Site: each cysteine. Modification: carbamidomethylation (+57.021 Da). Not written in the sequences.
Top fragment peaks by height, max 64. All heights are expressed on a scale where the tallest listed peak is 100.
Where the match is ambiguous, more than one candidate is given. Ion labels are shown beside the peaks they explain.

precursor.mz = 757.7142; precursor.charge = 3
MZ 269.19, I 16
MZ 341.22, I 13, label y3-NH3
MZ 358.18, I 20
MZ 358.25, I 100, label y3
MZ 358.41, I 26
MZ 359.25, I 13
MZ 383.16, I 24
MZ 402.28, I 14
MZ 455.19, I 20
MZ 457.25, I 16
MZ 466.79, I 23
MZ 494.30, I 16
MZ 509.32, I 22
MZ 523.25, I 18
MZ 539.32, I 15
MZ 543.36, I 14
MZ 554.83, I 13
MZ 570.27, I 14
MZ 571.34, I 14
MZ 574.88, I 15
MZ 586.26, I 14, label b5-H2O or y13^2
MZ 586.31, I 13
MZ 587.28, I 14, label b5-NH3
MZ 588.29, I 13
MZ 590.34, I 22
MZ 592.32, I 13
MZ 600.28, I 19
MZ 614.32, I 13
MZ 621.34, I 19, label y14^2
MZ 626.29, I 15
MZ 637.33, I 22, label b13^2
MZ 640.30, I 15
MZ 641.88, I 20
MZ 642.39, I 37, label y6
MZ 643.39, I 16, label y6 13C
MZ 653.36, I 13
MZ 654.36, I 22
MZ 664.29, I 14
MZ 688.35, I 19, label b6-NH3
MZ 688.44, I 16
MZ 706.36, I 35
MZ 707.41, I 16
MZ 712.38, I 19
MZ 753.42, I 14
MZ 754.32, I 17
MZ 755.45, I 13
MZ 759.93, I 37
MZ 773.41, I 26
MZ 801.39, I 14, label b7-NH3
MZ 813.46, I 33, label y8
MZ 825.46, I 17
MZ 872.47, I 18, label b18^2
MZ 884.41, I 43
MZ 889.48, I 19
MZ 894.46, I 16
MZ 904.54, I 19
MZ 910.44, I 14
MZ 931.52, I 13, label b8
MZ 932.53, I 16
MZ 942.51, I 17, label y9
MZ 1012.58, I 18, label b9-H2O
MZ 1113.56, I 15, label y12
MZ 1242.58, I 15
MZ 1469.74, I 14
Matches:
- FLNNDTLLVAGGGGEGNNGIPNK 90%
Chemical formula: C97H155N29O34 | Monoisotopic mass: 2270.1291 Da | Precursor mass error: -3.7 ppm | Share of listed intensity explained: 30% | Backbone bonds with an ion: 9 of 22 | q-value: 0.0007 | Taxon: Saccharomyces cerevisiae | Observed mass: 2270.121 Da | Order not fixed by the main ion series: F1-L8, A10-G11, G16-N17, G19-I20, P21-K23

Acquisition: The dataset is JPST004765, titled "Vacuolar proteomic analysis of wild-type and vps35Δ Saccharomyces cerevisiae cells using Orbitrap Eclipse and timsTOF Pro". The sample was sourced from Saccharomyces cerevisiae. Vacuoles isolated from stationary-phase yeast cells; label-free LC-MS/MS acquired on Orbitrap Eclipse and timsTOF Pro for cross-validation. The sample: strain: BY4741; material: isolated vacuoles; genotype: vps35 deletion; time: stationary phase. Digestion protease: trypsin. Expect fragment mass errors of up to 0.5 m/z.